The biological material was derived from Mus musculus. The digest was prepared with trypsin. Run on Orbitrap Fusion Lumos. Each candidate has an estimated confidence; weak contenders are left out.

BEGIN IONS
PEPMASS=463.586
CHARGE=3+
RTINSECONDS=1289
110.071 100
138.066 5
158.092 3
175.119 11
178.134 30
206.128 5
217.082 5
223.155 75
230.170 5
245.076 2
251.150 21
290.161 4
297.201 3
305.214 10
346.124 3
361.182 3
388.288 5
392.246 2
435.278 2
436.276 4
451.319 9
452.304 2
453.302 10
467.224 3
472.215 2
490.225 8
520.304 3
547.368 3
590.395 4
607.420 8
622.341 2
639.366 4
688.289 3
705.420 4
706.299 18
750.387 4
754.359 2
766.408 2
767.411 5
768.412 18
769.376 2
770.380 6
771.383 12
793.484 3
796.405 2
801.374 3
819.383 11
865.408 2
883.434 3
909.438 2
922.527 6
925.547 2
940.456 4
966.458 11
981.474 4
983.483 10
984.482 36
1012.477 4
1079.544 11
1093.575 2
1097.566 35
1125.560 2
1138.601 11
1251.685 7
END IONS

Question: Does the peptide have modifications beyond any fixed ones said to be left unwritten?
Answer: Yes; a TMTpro tag on K9.

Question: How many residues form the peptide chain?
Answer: Peptide length = 9 residues.

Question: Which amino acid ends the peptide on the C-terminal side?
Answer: It is lysine (K).

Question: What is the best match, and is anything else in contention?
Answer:
1. HITDEADRK[+304.2071] | 99%

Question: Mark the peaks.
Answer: y1 451.319, y2 607.420, y4 793.484, y5 922.527, y7 1138.601, y8 1251.685, b2 251.150, b4 467.224, y2-NH3 590.395, y3-NH3 705.420, a2 223.155, internal-TD 217.082, internal-DE 245.076, internal-TDE 346.124, internal-EADR 472.215, imm H 110.071, whole tag 305.214

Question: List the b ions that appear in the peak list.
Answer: b2 and b4.